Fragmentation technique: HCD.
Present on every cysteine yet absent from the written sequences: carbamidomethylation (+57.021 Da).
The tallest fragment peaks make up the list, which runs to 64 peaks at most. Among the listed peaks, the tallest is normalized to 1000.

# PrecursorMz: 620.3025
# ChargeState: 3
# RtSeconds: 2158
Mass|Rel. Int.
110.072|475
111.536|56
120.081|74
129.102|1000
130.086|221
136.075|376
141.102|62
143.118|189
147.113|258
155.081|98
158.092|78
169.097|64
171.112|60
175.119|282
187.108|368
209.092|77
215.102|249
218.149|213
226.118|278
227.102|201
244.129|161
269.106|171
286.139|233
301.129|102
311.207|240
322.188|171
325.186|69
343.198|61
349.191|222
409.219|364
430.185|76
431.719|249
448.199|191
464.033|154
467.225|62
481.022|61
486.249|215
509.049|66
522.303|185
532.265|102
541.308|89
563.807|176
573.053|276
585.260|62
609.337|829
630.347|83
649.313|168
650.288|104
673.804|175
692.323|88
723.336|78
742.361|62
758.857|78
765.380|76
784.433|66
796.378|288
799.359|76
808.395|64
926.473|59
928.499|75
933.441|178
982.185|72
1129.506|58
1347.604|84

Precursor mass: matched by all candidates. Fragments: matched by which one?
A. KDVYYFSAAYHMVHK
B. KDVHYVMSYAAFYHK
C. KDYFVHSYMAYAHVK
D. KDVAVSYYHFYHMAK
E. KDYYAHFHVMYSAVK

Candidate D: KDVAVSYYHFYHMAK. Matched b and y fragment ions: 5 for A, 5 for B, 3 for C, 16 for D and 3 for E.

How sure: high
Fragment annotation: 110.072 -> imm. H, 120.081 -> imm. F, 129.102 -> y1-H2O, 130.086 -> y1-NH3, 136.075 -> imm. Y, 147.113 -> y1, 218.149 -> y2, 226.118 -> b2-H2O, 227.102 -> b2-NH3, 244.129 -> b2, 286.139 -> int(DVA), 325.186 -> b3-H2O, 343.198 -> b3, 349.191 -> y3, 448.199 -> int(YHF), 467.225 -> y7^2, 486.249 -> y4, 532.265 -> b9^2, 585.260 -> int(HFYH), 649.313 -> y5, 673.804 -> y10^2, 723.336 -> y11^2, 758.857 -> y12^2, 796.378 -> y6, 808.395 -> y13^2, 926.473 -> b8, 933.441 -> y7